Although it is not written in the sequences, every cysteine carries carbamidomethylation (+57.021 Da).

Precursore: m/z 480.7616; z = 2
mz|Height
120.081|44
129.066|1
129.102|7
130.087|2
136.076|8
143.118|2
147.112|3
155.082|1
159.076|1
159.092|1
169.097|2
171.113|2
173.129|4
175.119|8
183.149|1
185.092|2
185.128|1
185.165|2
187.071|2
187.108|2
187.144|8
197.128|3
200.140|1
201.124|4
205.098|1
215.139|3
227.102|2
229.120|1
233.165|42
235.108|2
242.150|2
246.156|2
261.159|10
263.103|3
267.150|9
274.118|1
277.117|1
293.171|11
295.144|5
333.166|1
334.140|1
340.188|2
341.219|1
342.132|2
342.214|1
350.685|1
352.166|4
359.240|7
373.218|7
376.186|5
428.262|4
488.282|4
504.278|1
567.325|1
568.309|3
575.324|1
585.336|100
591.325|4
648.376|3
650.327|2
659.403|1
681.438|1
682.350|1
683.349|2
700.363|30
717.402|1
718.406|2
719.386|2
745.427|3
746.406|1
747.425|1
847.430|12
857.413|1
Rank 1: LFDPELAR
Match confidence: 98%
Mods: none
Backbone bonds with an ion: 7 of 7
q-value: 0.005
Order not shown by the fragments: none
Peak annotations: 175.12 (y1), 246.16 (y2), 359.24 (y3), 488.28 (y4), 585.34 (y5), 293.17 (y5^2), 700.36 (y6), 350.69 (y6^2), 847.43 (y7), 261.16 (b2), 376.19 (b3), 342.21 (y3-17), 567.33 (y5-18), 568.31 (y5-17), 682.35 (y6-18), 233.17 (a2), 185.13 (internal LA), 227.10 (internal PE), 235.11 (internal FD-28), 263.10 (internal FD), 340.19 (internal PEL), 342.13 (internal DPE), 120.08 (Imm-F)

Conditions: Cleaved with trypsin. Fragmentation mode: HCD.